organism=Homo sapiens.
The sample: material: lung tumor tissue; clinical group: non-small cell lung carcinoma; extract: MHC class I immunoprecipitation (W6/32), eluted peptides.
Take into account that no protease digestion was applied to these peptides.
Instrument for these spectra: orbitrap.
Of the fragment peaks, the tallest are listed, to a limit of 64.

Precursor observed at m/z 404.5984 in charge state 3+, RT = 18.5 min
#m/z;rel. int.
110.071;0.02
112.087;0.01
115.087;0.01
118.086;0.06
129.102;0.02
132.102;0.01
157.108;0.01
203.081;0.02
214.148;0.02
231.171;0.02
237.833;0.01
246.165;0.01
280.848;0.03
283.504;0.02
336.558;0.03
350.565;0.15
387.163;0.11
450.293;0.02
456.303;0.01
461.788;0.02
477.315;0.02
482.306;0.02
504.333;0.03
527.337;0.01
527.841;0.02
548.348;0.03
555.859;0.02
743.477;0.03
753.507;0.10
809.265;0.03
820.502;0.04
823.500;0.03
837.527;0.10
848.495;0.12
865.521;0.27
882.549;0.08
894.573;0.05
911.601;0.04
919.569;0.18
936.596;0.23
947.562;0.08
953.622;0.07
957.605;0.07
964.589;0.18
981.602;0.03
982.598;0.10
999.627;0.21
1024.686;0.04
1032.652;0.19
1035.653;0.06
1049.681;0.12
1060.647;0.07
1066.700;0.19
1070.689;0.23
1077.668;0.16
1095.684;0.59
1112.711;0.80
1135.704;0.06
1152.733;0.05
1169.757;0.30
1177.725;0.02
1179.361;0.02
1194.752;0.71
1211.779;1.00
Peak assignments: 118.086 [y1 +V], 231.171 [y2 +L], 743.477 [y6], 450.293 [y7(2+) +R], 157.108 [b2(2+) +RR], 753.507 [b5 +RKR], 882.549 [b6 +E], 865.521 [b6-17], 964.589 [b7-17], 482.306 [b7-18(2+)], 1077.668 [b8-17], 1211.779 [p], 112.087 [imm. R-17]
Best hit: RRRKREVLV
Reliability: probable
Modified residues: none
Chemical formula: C51H98N22O12
Precursor mass error: -0.1 ppm
Explained intensity: 27%
Bonds covered: 6 of 8
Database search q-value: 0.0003